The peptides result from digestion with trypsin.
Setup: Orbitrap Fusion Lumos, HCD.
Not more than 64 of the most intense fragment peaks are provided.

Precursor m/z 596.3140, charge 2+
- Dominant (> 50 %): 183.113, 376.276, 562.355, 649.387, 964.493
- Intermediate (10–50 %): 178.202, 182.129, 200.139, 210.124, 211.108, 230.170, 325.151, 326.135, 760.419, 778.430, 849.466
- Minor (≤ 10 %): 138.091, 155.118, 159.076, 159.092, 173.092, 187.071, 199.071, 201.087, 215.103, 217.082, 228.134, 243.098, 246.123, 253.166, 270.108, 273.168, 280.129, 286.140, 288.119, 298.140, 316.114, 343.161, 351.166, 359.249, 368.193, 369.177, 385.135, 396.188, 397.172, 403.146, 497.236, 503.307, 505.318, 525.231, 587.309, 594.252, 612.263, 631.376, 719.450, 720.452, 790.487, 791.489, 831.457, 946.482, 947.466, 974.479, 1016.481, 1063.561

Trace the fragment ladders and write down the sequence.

The 2+ precursor ion, m/z 596.3140, has neutral mass 1190.613 Da.

y ions read from the C-terminal end; the starting point is water plus a proton (19.018):
y1 376.276: +357.258 = K(+229.16)
y2 562.355: +186.079 = W
y3 649.387: +87.032 = S
y4 778.430: +129.043 = E
y5 849.466: +71.036 = A
y6 964.493: +115.027 = D
y7 1063.561: +99.068 = V
Final y -> MH+: 128.06 = Q

Series: b; read from: N-terminus; start: a proton (1.007):
b2 228.134: +227.127 = possibly A + R, or L/I + N, or Q + V
b3 343.161: +115.027 = D

The peptide in the match is QVDAESWK(+229.16), at 1190.613 Da by calculation.

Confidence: 99%
Peak identities:
376.276 y1
562.355 y2
649.387 y3
778.430 y4
849.466 y5
964.493 y6
1063.561 y7
228.134 b2
343.161 b3
359.249 y1-NH3
631.376 y3-H2O
760.419 y4-H2O
831.457 y5-H2O
946.482 y6-H2O
947.466 y6-NH3
210.124 b2-H2O
211.108 b2-NH3
325.151 b3-H2O
326.135 b3-NH3
396.188 b4-H2O
397.172 b4-NH3
525.231 b5-H2O
612.263 b6-H2O
200.139 a2
587.309 precursor-H2O++
159.076 internal DA-CO
173.092 internal AE-CO
187.071 internal DA
199.071 internal ES-H2O
201.087 internal AE
215.103 internal VD
217.082 internal ES
270.108 internal AES-H2O
286.140 internal VDA
288.119 internal AES
316.114 internal DAE
403.146 internal DAES
159.092 W immonium
230.170 intact tag